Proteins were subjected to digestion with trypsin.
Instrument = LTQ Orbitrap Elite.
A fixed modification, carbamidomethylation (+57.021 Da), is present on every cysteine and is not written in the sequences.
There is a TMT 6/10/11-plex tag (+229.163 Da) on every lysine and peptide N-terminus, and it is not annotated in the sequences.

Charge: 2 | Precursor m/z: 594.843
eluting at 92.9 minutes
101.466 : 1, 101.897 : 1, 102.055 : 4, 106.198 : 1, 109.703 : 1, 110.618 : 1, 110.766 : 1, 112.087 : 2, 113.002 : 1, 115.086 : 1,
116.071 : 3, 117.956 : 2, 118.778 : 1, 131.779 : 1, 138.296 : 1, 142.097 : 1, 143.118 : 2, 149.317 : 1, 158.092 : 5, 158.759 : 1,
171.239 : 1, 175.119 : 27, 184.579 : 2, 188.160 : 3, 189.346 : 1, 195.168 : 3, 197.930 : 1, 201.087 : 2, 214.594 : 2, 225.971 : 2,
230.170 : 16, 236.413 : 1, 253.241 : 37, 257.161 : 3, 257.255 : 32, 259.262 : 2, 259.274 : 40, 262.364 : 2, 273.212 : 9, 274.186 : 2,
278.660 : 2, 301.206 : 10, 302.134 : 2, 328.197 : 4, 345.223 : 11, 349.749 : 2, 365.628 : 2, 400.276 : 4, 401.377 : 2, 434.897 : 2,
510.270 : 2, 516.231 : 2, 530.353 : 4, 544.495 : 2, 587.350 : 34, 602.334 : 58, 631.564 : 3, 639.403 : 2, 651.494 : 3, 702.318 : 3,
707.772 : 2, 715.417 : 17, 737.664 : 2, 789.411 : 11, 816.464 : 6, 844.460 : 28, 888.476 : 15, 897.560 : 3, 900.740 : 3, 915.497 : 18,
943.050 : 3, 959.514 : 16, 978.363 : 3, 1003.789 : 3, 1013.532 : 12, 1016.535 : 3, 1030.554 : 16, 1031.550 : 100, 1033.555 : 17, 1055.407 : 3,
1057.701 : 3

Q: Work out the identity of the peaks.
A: 175.119 = y1 +R; 274.186 = y2 +V; 345.223 = y3 +A; 587.350 = y5 +LE; 789.411 = y7 +SD; 888.476 = y8 +V; 301.206 = b1 +A; 400.276 = b2 +V; 602.334 = b4 +SD; 715.417 = b5 +L; 844.460 = b6 +E; 915.497 = b7 +A; 158.092 = y1-NH3; 257.161 = y2-NH3; 328.197 = y3-NH3; 273.212 = a1; 816.464 = a6; 302.134 = int. VSD; 102.055 = Imm-E; 112.087 = Imm-R-NH3; 230.170 = tag ion

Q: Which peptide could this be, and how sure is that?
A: AVSDLEAVR - very strong

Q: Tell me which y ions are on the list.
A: y1, y2, y3, y5, y7 and y8.

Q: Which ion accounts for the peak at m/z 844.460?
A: The signal at m/z 844.460 corresponds to b6, namely the first 6 residues (AVSDLE), charge 1+.

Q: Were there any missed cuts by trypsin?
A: Count: 0.